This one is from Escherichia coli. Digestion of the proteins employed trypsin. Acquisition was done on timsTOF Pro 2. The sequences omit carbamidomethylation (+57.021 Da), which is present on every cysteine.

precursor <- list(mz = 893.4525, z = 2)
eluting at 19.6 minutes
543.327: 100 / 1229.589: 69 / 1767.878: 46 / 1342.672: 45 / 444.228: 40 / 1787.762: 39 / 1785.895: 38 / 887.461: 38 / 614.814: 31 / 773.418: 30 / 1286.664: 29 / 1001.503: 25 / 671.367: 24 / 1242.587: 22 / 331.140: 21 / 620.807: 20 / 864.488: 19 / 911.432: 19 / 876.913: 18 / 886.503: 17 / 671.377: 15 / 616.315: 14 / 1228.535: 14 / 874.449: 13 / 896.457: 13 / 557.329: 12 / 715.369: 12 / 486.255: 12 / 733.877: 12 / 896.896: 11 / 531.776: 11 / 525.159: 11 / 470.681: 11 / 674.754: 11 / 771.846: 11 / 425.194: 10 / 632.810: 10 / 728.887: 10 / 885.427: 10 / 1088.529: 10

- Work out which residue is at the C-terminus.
  R, that is, arginine.

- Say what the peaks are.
  543.327,y5
671.377,y6 +Q
887.461,y8 +SE
1001.503,y9 +N
1229.589,y11 +NN
1342.672,y12 +L
331.140,b3 +ACV
444.228,b4 +L
1785.895,p

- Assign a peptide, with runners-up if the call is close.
  ACVLLNNNSEQPIGTR (confidence 0.99)